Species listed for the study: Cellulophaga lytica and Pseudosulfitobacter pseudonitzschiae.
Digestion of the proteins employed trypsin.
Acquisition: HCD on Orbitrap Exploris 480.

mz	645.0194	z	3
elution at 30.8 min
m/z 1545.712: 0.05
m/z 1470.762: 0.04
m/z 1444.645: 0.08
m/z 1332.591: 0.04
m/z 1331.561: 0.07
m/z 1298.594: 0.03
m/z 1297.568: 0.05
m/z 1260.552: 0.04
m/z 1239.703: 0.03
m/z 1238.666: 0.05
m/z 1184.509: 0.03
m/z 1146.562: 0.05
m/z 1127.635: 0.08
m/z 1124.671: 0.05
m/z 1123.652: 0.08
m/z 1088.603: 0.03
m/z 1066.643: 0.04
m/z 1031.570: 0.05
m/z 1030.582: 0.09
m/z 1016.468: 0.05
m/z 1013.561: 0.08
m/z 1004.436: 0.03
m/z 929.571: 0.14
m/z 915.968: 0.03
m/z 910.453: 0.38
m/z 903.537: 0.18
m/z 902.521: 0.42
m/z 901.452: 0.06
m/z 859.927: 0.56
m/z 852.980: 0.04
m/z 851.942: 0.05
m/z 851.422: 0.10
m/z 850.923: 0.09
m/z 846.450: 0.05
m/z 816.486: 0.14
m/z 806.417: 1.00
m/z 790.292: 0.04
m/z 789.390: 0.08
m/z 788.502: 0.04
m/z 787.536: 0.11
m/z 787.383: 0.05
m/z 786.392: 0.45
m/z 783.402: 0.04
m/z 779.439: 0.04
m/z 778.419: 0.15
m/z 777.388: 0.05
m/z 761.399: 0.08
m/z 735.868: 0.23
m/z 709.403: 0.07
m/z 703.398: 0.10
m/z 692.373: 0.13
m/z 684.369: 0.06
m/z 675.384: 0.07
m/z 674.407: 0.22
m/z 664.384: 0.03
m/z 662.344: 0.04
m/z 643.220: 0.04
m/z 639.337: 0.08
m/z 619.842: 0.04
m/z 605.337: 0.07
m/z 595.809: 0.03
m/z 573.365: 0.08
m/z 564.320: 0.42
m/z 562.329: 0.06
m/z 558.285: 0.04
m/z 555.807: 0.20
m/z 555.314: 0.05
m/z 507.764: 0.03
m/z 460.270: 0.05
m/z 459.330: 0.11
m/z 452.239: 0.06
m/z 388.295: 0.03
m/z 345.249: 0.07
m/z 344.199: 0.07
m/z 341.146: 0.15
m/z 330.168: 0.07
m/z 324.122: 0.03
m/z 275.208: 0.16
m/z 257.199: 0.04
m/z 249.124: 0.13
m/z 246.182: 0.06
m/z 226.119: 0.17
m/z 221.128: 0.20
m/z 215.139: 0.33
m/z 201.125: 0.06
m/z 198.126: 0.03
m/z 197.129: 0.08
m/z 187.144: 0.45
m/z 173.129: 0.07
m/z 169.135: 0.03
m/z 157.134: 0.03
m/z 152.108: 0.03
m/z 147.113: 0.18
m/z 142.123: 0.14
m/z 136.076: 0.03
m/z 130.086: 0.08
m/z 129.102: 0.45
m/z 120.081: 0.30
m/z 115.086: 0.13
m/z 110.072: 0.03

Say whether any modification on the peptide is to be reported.
No, none.

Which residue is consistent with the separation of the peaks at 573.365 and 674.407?
That is a gap of 101.042, so it matches threonine (T) (residue mass 101.048).

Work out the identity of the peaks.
{"147.113": "y_1+", "246.182": "y_2+", "345.249": "y_3+", "173.129": "y_3++", "573.365": "y_5+", "674.407": "y_6+", "902.521": "y_8+", "1030.582": "y_9+", "1127.635": "y_10+", "564.320": "y_10++", "605.337": "b_5+", "692.373": "b_6+", "806.417": "b_7+", "452.239": "b_8++", "1146.562": "b_10+", "129.102": "y_1-H2O+", "130.086": "y_1-NH3+", "1013.561": "y_9-NH3+", "555.314": "y_10-H2O++", "555.807": "y_10-NH3++", "789.390": "b_7-NH3+", "786.392": "b_14-NH3++", "778.419": "a_7+", "639.337": "precursor-NH3+++", "330.168": "internal-DLT", "341.146": "internal-PQD", "120.081": "imm F"}

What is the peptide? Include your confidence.
IRFSTSNPQDLTLDVVK, 99%

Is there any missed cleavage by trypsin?
The count is 1, after R2.

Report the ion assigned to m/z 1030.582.
That peak, m/z 1030.582, is y_9+: the last 9 residues (QDLTLDVVK), charge 1+.